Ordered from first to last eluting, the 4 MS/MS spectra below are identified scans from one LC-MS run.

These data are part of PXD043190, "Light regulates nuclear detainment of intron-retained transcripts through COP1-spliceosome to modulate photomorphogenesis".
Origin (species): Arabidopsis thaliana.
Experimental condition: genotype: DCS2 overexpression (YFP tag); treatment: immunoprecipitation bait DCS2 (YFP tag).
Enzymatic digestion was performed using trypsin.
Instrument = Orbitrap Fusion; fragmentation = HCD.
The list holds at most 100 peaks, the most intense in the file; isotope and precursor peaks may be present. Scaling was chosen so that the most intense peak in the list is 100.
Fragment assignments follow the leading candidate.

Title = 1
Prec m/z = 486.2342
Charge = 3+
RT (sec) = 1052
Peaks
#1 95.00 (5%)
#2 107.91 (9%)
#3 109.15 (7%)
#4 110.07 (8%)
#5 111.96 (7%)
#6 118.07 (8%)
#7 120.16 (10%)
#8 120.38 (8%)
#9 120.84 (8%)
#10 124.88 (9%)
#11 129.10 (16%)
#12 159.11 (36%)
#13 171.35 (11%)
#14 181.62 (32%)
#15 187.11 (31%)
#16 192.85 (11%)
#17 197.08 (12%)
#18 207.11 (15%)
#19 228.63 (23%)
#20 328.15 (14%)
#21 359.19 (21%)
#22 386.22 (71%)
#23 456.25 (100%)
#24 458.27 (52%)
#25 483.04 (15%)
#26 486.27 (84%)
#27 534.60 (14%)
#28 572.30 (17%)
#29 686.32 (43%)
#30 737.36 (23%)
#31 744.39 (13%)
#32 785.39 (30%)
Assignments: 359.19 is y_3 +PDK, 456.25 is y_4 +P, 228.63 is y_4^2, 572.30 is b_6, 129.10 is y_1-H2O
Proposed peptide: KTLDGGEDGQPPDK
Certainty: 0.90
Elemental formula: C60H97N17O25 | Theoretical neutral mass: 1455.6842 Da

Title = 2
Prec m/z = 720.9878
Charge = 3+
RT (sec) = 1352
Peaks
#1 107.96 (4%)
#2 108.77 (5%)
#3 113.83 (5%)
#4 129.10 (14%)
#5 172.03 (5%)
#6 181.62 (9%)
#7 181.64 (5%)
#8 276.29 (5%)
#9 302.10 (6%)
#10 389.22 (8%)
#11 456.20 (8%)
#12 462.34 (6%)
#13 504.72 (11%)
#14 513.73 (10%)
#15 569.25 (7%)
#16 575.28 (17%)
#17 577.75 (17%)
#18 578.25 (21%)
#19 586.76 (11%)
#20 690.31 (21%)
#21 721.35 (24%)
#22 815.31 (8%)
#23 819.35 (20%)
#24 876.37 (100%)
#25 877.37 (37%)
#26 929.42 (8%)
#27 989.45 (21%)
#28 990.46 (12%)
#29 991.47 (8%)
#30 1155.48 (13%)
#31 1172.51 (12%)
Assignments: 389.22 is y_3 +NQK, 575.28 is y_5 +GE, 690.31 is y_6 +D, 819.35 is y_7 +E, 876.37 is y_8 +G, 989.45 is y_9 +L, 929.42 is b_8, 1172.51 is b_10 +NE, 586.76 is b_10^2, 129.10 is y_1-H2O, 456.20 is b_8-H2O^2, 513.73 is b_9-NH3^2, 1155.48 is b_10-NH3, 577.75 is b_10-H2O^2, 578.25 is b_10-NH3^2, 302.10 is int GED, 877.37 is y_8 M+1, 990.46 is y_9 M+1, 991.47 is y_9 M+2
Proposed peptide: QTKPETEDNELGEDGENQK
Certainty: 0.90
Elemental formula: C86H137N25O40 | Theoretical neutral mass: 2159.9455 Da

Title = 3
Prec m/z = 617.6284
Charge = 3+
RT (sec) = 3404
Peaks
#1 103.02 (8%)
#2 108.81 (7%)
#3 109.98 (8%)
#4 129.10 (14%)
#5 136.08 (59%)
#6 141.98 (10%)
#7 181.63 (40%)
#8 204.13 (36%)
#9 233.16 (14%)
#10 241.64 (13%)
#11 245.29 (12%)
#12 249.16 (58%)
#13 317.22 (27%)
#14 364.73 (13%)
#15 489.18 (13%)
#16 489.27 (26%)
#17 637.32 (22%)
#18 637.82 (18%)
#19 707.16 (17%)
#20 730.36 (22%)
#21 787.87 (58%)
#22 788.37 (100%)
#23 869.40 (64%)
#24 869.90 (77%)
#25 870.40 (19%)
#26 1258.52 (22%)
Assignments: 204.13 is y_2 +GK, 317.22 is y_3 +L, 489.27 is y_5 +GD, 637.32 is y_12^2, 730.36 is y_14^2 +AD, 787.87 is y_15^2 +D, 869.40 is y_16^2 +Y, 129.10 is y_1-H2O, 249.16 is a_2, 136.08 is Y immonium, 637.82 is y_12^2 M+1, 788.37 is y_15^2 M+1, 869.90 is y_16^2 M+1, 870.40 is y_16^2 M+2
Proposed peptide: IYDADDRGEVIDGDLGK
Certainty: 0.90
Elemental formula: C78H123N21O31 | Theoretical neutral mass: 1849.8694 Da

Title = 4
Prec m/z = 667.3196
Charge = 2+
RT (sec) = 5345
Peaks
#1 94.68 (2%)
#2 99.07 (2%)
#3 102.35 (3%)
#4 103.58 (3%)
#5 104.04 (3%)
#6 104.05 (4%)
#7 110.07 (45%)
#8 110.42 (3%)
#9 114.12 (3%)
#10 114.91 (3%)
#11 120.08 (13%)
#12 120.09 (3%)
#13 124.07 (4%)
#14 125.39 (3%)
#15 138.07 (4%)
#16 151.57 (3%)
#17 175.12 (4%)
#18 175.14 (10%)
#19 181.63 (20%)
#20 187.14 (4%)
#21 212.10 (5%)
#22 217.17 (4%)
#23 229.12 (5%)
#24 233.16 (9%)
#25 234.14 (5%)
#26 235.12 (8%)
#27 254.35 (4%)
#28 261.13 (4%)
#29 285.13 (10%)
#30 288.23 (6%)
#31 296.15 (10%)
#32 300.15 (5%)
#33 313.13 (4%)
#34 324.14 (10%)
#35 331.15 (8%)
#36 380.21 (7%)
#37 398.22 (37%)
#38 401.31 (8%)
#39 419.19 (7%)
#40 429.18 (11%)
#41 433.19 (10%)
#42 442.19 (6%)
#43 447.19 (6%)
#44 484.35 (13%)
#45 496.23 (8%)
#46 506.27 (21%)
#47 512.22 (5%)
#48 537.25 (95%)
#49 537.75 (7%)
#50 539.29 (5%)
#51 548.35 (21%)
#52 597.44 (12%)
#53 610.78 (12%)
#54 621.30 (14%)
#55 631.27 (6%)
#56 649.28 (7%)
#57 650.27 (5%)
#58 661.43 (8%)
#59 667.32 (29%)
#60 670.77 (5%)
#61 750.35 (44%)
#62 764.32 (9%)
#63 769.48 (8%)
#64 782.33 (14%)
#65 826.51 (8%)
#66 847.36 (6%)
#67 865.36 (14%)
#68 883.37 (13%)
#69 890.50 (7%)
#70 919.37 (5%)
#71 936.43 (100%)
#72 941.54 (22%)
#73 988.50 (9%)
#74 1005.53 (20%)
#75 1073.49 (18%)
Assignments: 175.12 is y_1 +R, 506.27 is y_4 +IMS, 621.30 is y_5 +D, 750.35 is y_6 +E, 936.43 is y_7 +W, 1073.49 is y_8 +H, 537.25 is y_8^2, 610.78 is y_9^2 +F, 398.22 is b_3 +LFH, 380.21 is b_3-H2O, 233.16 is a_2, 667.32 is p^2, 229.12 is int DI, 285.13 is int FH, 296.15 is int HW-CO, 324.14 is int HW, 447.19 is int DIMS, 104.05 is M immonium, 110.07 is H immonium, 120.08 is F immonium, 537.75 is y_8^2 M+1
Proposed peptide: LFHWEDIMSR
Certainty: 0.99
Elemental formula: C61H88N16O16S | Theoretical neutral mass: 1332.6285 Da